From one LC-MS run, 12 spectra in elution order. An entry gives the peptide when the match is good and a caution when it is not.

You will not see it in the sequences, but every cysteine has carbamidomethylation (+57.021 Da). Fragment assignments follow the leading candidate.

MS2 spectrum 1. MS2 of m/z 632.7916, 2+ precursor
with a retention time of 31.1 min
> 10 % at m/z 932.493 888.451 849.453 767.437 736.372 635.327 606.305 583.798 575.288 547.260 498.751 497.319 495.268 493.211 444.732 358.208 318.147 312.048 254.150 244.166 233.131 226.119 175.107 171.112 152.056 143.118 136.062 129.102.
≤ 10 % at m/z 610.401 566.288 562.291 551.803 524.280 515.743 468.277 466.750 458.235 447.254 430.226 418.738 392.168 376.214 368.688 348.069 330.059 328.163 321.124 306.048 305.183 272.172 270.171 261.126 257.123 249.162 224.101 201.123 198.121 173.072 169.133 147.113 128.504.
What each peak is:
* 147.113 = y1+ +K
* 244.166 = y2+ +P
* 358.208 = y3+ +N
* 495.268 = y4+ +H
* 171.112 = b2+ +GI
* 318.147 = b3+ +M(ox)
* 129.102 = y1-H2O+
* 635.327 = y6-H3PO4+
* 736.372 = y7-H3PO4+
* 368.688 = y7-H3PO4++
* 849.453 = y8-H3PO4+
* 498.751 = y9-H3PO4++
* 254.150 = b3-CH4SO+
* 143.118 = a2+
* 583.798 = parent-H3PO4++
* 233.131 = internal IM(ox)-CO
* 261.126 = internal IM(ox)
Interpretation: GIM(ox)ITAS(ph)HNPK (85%); else GIM(ox)IT(ph)ASHNPK (15%)
Mods: oxidation on M3 and phosphorylation on S7 | Taxon: Homo sapiens | Termini: one end was not made by the enzyme

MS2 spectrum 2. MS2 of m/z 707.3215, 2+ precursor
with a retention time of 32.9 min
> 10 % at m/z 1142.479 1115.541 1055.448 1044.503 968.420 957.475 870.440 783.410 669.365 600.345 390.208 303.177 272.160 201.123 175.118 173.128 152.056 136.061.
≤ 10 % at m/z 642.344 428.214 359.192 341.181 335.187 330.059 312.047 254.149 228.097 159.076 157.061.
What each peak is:
* 175.118 = y1+ +R
* 303.177 = y2+ +Q
* 390.208 = y3+ +S
* 600.345 = y5+ +PI
* 968.420 = y8+ +SNS(ph)
* 1055.448 = y9+ +S
* 1142.479 = y10+ +S
* 201.123 = b2+ +SL
* 272.160 = b3+ +A
* 359.192 = b4+ +S
* 669.365 = y6-H3PO4+
* 335.187 = y6-H3PO4++
* 783.410 = y7-H3PO4+
* 870.440 = y8-H3PO4+
* 957.475 = y9-H3PO4+
* 1044.503 = y10-H3PO4+
* 1115.541 = y11-H3PO4+
* 254.149 = b3-H2O+
* 341.181 = b4-H2O+
* 428.214 = b5-H2O+
* 173.128 = a2+
* 159.076 = internal AS
Interpretation: SLASSSNS(ph)PISQR (99%)
Mods: phosphorylation on S8 | Taxon: Homo sapiens | Termini: one end was not made by the enzyme

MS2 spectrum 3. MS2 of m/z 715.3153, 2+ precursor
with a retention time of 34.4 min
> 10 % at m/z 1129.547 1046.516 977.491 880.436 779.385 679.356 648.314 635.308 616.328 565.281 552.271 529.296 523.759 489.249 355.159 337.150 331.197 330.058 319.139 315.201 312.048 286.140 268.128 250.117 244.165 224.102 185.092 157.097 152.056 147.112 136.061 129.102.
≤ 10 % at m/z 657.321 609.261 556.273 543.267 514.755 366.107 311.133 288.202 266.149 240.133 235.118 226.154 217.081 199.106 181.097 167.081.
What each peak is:
* 147.112 = y1+ +K
* 244.165 = y2+ +P
* 331.197 = y3+ +S
* 529.296 = y5+ +PT
* 616.328 = y6+ +S
* 779.385 = y7+ +Y
* 880.436 = y8+ +T
* 977.491 = y9+ +P
* 489.249 = y9++
* 185.092 = b2+ +SP
* 286.140 = b3+ +T
* 129.102 = y1-H2O+
* 226.154 = y2-H2O+
* 1046.516 = y10-H3PO4+
* 523.759 = y10-H3PO4++
* 167.081 = b2-H2O+
* 268.128 = b3-H2O+
* 355.159 = b4-H3PO4+
* 157.097 = a2+
* 181.097 = internal PT-H2O
* 199.106 = internal PT
* 366.107 = internal PTS(ph)
Interpretation: SPTS(ph)PTYSPTSPK (99%)
Mods: phosphorylation on S4 | Taxon: Homo sapiens | Termini: one end was not made by the enzyme

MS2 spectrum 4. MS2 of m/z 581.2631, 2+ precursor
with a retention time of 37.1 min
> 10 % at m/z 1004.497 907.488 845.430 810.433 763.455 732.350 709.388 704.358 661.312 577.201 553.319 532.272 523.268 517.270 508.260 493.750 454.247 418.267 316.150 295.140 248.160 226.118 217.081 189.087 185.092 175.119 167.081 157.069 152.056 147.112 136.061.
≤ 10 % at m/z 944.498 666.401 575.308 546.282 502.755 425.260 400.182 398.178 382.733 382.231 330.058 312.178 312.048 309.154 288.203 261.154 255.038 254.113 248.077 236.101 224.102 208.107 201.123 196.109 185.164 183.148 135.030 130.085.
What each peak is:
* 147.112 = y1+ +K
* 248.160 = y2+ +T
* 418.267 = y4+ +GL
* 709.388 = y6+ +QY
* 810.433 = y7+ +T
* 907.488 = y8+ +P
* 454.247 = y8++
* 255.038 = b2+ +SS(ph)
* 130.085 = y1-NH3+
* 254.113 = b3-H3PO4+
* 532.272 = parent-H3PO4++
Interpretation: SS(ph)PTQYGLTK (60%); else S(ph)SPTQYGLTK (40%)
Taxon: Homo sapiens

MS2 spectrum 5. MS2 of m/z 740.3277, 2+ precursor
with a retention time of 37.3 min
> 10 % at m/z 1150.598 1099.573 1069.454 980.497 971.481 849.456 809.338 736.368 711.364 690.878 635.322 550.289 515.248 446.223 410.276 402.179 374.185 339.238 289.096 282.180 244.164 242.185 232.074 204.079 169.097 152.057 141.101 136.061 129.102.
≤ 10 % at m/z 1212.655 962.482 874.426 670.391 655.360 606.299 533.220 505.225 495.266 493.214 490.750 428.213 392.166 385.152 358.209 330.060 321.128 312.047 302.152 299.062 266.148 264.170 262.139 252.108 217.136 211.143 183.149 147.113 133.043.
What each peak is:
* 147.113 = y1+ +K
* 244.164 = y2+ +P
* 358.209 = y3+ +N
* 495.266 = y4+ +H
* 232.074 = b2+ +CA
* 289.096 = b3+ +G
* 402.179 = b4+ +I
* 533.220 = b5+ +M
* 129.102 = y1-H2O+
* 635.322 = y6-H3PO4+
* 736.368 = y7-H3PO4+
* 849.456 = y8-H3PO4+
* 980.497 = y9-H3PO4+
* 490.750 = y9-H3PO4++
* 1150.598 = y11-H3PO4+
* 133.043 = a1+
* 204.079 = a2+
* 374.185 = a4+
* 505.225 = a5+
* 302.152 = internal GIM
Interpretation: CAGIMITAS(ph)HNPK (90%); else CAGIMIT(ph)ASHNPK (5%)
Mods: phosphorylation on S9 | Taxon: Homo sapiens | Termini: one end was not made by the enzyme

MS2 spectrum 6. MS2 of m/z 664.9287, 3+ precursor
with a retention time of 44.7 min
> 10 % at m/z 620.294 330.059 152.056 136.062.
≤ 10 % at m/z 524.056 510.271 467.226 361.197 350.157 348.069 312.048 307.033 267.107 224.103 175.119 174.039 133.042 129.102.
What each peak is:
* 175.119 = y1+ +R
* 361.197 = y2+ +W
* 620.294 = y4+ +CV
* 267.107 = b2+ +HE
* 467.226 = b4+ +SI
* 133.042 = C(cam) immonium
Interpretation: HESIYCGGGSS(ph)SACVWR (30%); else HESIYCGGGS(ph)SSACVWR (25%); else HESIYCGGGSSS(ph)ACVWR (20%); else HESIY(ph)CGGGSSSACVWR (15%)
Taxon: Homo sapiens

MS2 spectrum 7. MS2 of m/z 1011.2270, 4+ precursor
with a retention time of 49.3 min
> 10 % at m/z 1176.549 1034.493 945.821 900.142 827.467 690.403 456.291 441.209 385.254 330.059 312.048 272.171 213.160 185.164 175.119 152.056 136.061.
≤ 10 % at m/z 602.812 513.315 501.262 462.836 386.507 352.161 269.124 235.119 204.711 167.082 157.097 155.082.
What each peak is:
* 175.119 = y1+ +R
* 272.171 = y2+ +P
* 385.254 = y3+ +I
* 456.291 = y4+ +A
* 690.403 = y6+ +PH
* 1034.493 = y19++
* 213.160 = b2+ +IV
* 1176.549 = y10-H2O+
* 185.164 = a2+
* 155.082 = internal PG
* 157.097 = internal VG
* 235.119 = internal PH
* 269.124 = internal PGN
* 441.209 = internal PGNTA
Interpretation: IVVGSSVAPGNTAPS(ph)PSSPTSPTSDATTSLEM(ox)NNPHAIPR with an M+1 precursor (15%); else IVVGSSVAPGNTAPSPSS(ph)PTSPTSDATTSLEM(ox)NNPHAIPR with an M+1 precursor (15%); else IVVGSSVAPGNTAPSPSSPTS(ph)PTSDATTSLEM(ox)NNPHAIPR with an M+1 precursor (10%); else IVVGSS(ph)VAPGNTAPSPSSPTSPTSDATTSLEM(ox)NNPHAIPR with an M+1 precursor (5%)

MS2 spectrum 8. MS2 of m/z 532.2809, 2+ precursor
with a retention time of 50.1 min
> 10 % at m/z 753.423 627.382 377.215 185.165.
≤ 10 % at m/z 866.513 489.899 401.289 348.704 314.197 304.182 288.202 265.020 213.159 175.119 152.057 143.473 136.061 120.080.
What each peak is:
* 175.119 = y1+ +R
* 288.202 = y2+ +L
* 401.289 = y3+ +I
* 627.382 = y5+ +PE
* 314.197 = y5++
* 213.159 = b2+ +VI
* 348.704 = y6-H3PO4++
* 753.423 = y7-H3PO4+
* 377.215 = y7-H3PO4++
* 866.513 = y8-H3PO4+
* 185.165 = a2+
Interpretation: VIGS(ph)PEILR (99%)
Mods: phosphorylation on S4 | Taxon: Homo sapiens | Termini: one end was not made by the enzyme

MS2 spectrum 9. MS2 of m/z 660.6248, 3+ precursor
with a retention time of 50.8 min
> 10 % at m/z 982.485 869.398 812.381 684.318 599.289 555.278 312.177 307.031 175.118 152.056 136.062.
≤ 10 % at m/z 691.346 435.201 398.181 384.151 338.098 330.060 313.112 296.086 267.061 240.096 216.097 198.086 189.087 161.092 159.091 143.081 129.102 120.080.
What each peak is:
* 175.118 = y1+ +R
* 312.177 = y2+ +H
* 555.278 = y4+ +GW
* 684.318 = y5+ +E
* 812.381 = y6+ +Q
* 869.398 = y7+ +G
* 435.201 = y7++
* 982.485 = y8+ +L
* 599.289 = y10++ +SQ
* 691.346 = y12++ +AL
* 189.087 = b2+ +ST
* 398.181 = y6-NH3++
* 161.092 = a2+
* 198.086 = internal SQ-H2O
* 216.097 = internal SQ
* 159.091 = W immonium
Interpretation: STS(ph)QDALSQLGQEGWHR (90%)
Mods: phosphorylation on S3 | Taxon: Homo sapiens | Termini: one end was not made by the enzyme

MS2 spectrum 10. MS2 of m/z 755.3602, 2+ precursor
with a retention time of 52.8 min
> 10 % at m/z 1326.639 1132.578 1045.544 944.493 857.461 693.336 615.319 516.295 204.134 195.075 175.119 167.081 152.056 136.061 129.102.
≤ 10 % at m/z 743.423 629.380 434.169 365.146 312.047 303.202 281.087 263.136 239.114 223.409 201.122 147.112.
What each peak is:
* 175.119 = y1+ +R
* 516.295 = y4+ +PLM
* 629.380 = y5+ +I
* 743.423 = y6+ +N
* 857.461 = y7+ +N
* 944.493 = y8+ +S
* 1045.544 = y9+ +T
* 1132.578 = y10+ +S
* 615.319 = y11++ +P
* 281.087 = b2+ +IS(ph)
Interpretation: IS(ph)PSTSNNIPLMR (99%)
Mods: phosphorylation on S2 | Termini: one end was not made by the enzyme

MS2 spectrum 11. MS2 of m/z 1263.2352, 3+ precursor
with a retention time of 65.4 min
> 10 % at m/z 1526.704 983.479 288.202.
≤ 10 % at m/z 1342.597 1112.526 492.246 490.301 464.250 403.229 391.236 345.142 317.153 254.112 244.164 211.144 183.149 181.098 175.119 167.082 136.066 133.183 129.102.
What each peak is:
* 175.119 = y1+ +R
* 288.202 = y2+ +I
* 403.229 = y3+ +D
* 983.479 = y9+
* 492.246 = y9++
* 1112.526 = y10+ +E
* 1342.597 = y25++
* 1526.704 = y29++
* 183.149 = internal PL-CO
* 211.144 = internal PL
Interpretation: S(ph)SSPSPLPTLGPLWGTN(deam)GDGDETAEKEPPAAEDDIR (60%)

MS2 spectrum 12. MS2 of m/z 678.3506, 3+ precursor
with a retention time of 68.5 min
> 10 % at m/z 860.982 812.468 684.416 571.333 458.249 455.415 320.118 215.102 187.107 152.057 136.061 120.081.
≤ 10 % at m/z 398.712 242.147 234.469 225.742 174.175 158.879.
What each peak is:
* 458.249 = y3+ +PWR
* 571.333 = y4+ +L
* 684.416 = y5+ +L
* 812.468 = y6+ +Q
* 215.102 = b2+ +DV
* 860.982 = y15-H3PO4++
* 187.107 = a2+
* 242.147 = internal LQ
* 120.081 = F immonium
Interpretation: DVFARPAS(ph)PSLQLLPWR (80%); else DVFARPASPS(ph)LQLLPWR (5%)
Taxon: Homo sapiens

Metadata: The sample is from Homo sapiens. The sample: material: cancer cell line. Digestion was done with trypsin. MS/MS acquired on Q Exactive Plus.